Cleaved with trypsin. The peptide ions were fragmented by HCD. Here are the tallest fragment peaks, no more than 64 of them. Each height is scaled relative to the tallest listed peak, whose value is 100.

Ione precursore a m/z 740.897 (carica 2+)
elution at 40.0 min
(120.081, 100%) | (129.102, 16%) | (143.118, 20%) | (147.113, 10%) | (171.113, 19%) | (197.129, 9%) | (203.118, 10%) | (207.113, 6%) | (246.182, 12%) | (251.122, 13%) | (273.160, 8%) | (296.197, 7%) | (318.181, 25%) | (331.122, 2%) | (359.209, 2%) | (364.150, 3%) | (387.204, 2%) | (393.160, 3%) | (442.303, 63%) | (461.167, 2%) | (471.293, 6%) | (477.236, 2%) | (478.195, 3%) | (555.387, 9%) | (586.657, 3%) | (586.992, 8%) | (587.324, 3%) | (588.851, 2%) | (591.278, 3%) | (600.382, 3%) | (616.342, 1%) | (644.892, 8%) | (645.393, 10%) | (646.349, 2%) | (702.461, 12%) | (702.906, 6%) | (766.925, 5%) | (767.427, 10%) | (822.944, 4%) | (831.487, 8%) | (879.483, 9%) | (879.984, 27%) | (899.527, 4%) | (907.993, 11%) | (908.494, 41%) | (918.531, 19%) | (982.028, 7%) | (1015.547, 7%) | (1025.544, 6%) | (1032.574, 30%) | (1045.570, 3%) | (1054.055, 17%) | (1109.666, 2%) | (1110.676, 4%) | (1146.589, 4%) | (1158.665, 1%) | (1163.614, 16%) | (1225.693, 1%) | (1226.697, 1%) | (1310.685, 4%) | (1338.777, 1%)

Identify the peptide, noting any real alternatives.
GLFMNSEFLPVVK (99%)

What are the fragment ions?
immonium F: 120.081
y4: 442.303
y9: 1032.574
b3: 318.181
a2: 143.118
y8: 918.531
b2: 171.113
y10: 1163.614
y1-H2O: 129.102
y6: 702.461
y2: 246.182
y1: 147.113
internal PV: 197.129
y5: 555.387
y9-NH3: 1015.547
internal PVV: 296.197
y10-NH3: 1146.589
y11: 1310.685
internal NSEF: 478.195
internal SEF: 364.150
internal FMN: 393.160
internal SEFL: 477.236

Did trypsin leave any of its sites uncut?
None.

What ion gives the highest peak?
m/z 120.081 is identified as immonium F, representing the immonium ion of phenylalanine.